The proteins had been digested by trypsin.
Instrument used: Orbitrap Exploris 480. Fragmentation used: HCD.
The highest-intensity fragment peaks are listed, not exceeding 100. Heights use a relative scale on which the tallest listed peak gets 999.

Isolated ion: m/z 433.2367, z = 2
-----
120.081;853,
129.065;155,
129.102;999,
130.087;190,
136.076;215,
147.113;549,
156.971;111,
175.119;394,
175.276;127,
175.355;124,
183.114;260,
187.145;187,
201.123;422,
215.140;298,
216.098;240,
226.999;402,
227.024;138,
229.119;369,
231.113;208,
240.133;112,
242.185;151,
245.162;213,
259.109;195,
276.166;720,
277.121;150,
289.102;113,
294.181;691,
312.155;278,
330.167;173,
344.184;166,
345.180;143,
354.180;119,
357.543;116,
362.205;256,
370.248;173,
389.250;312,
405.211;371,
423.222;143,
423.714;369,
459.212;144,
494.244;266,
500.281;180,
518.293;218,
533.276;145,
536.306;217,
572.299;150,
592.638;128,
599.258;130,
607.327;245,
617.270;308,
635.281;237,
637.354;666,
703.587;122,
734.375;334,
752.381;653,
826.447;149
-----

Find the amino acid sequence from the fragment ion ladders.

The precursor is at m/z 433.2367, its charge is 2+, and its neutral mass is 864.459 Da.

Reading the y ions from the C-terminus, with water plus a proton (19.018) as the start:
y1 147.113: +128.095 = K
y2 294.181: +147.068 = F
y3 423.222: +129.041 = E
y4 536.306: +113.084 = L/I
y5 637.354: +101.048 = T
y6 752.381: +115.027 = D
Final y -> MH+: 113.09 = L/I

b ladder, starting at 1.007 for a proton, read from the N-terminus:
b2 229.119: +228.112 = a gap consistent with D + L/I, or E + V, or M + P
b3 330.167: +101.048 = T
b5 572.299: +242.132 = a gap consistent with E + L/I, or K + N
Gap from the last b ion to MH+ - H2O: 275.16 = a gap consistent with F + K

The assignment is LDTLEFK, and calculation gives its mass as 864.459 Da. Note that the steps do not separate L from I.

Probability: 99%
Marked peaks: 120.081 = Imm-F, 129.102 = y1-H2O+, 130.087 = y1-NH3+, 147.113 = y1+, 187.145 = int. TL-CO, 201.123 = a2+, 215.140 = int. TL, 229.119 = b2+, 259.109 = int. EF-H2O, 277.121 = int. EF, 294.181 = y2+, 312.155 = b3-H2O+, 330.167 = b3+, 344.184 = int. TLE, 405.211 = y3-H2O+, 423.222 = y3+, 459.212 = int. DTLE, 518.293 = y4-H2O+, 536.306 = y4+, 572.299 = b5+, 637.354 = y5+, 734.375 = y6-H2O+, 752.381 = y6+